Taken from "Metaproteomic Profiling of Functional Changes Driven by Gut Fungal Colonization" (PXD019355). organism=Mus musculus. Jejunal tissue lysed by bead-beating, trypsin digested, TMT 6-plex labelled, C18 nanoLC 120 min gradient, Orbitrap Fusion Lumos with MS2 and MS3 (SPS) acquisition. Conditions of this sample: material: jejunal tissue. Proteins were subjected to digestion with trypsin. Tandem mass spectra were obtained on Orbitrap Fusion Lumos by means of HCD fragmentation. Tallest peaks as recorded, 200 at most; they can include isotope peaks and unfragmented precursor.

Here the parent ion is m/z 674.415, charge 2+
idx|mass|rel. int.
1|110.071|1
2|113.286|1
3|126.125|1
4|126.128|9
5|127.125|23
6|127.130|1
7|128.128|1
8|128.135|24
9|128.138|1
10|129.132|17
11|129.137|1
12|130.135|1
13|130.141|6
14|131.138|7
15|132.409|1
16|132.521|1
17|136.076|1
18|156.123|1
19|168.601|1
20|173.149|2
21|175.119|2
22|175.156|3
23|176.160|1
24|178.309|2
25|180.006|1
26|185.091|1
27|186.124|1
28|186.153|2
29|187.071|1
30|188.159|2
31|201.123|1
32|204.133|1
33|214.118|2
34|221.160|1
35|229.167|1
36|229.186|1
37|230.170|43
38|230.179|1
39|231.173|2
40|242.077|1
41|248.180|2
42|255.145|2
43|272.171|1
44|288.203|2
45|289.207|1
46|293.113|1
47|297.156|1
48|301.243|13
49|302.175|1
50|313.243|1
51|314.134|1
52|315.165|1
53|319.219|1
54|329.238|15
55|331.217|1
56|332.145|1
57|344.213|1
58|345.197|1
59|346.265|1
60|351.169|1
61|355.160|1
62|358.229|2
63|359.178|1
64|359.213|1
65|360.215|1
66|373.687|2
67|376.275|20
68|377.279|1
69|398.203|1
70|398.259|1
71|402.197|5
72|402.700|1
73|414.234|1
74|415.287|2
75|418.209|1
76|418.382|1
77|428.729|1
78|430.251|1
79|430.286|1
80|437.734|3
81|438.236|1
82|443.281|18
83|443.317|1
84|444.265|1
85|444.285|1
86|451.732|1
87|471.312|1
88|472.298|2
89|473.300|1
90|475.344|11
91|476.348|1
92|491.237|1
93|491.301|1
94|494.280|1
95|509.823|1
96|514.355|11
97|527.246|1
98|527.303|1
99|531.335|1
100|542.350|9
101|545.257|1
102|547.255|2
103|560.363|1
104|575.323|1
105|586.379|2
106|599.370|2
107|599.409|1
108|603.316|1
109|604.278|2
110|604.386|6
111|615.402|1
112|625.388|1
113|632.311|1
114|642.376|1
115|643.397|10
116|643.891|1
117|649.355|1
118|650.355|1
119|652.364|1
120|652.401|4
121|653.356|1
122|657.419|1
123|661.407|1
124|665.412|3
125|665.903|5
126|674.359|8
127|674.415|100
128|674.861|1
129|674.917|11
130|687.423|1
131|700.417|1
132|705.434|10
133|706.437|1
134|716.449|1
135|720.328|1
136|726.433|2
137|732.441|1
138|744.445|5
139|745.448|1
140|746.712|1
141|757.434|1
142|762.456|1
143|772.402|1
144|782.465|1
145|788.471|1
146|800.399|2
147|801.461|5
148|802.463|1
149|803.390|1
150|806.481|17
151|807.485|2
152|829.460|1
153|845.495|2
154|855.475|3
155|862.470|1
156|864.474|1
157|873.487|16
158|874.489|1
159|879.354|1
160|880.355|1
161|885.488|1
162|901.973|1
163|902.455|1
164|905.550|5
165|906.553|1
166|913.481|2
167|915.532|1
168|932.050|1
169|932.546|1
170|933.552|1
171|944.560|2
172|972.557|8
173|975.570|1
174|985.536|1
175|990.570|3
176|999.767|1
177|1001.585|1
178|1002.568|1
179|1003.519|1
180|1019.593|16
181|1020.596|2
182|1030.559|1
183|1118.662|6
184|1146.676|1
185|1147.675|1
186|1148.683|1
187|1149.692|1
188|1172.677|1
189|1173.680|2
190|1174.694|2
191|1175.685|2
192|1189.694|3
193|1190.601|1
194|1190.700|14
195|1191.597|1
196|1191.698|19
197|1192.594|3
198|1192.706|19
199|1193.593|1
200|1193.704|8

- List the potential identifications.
    (+229.16)-VNVTTEVK(+229.16) [99%]

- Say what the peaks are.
  376.28 y1, 475.34 y2, 604.39 y3, 705.43 y4, 806.48 y5, 905.55 y6, 1019.59 y7, 329.24 b1, 443.28 b2, 542.35 b3, 643.40 b4, 744.45 b5, 873.49 b6, 972.56 b7, 586.38 y3-H2O, 687.42 y4-H2O, 344.21 y4-H2O²⁺, 788.47 y5-H2O, 1001.59 y7-H2O, 1002.57 y7-NH3, 625.39 b4-H2O, 726.43 b5-H2O, 855.48 b6-H2O, 301.24 a1, 415.29 a2, 514.36 a3, 615.40 a4, 716.45 a5, 845.50 a6, 944.56 a7, 665.41 precursor-H2O²⁺, 665.90 precursor-NH3²⁺, 674.42 precursor²⁺, 186.12 internal-NV-CO, 201.12 internal-VT, 214.12 internal-NV, 297.16 internal-NVT-H2O, 314.13 internal-TTE-H2O, 315.17 internal-NVT, 332.15 internal-TTE, 230.17 whole tag, 126.13 reporter ion, 126.13 reporter ion, 127.13 reporter ion, 127.13 reporter ion, 128.13 reporter ion, 128.14 reporter ion, 128.14 reporter ion, 129.13 reporter ion, 129.14 reporter ion, 130.14 reporter ion, 130.14 reporter ion, 131.14 reporter ion, 231.17 whole tag 13C, 377.28 y1 13C, 444.29 b2 13C, 476.35 y2 13C, 674.92 precursor²⁺ 13C, 706.44 y4 13C, 745.45 b5 13C, 807.49 y5 13C, 874.49 b6 13C, 906.55 y6 13C, 1020.60 y7 13C

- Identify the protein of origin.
  Elongation factor 1-alpha 1 (Eef1a1, P10126), residues 283 to 290.

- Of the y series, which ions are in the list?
  y1, y2, y3, y4, y5, y6 and y7.

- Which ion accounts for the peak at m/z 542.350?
  m/z 542.350 is due to b3, that is, the first 3 residues (VNV), charge 1+.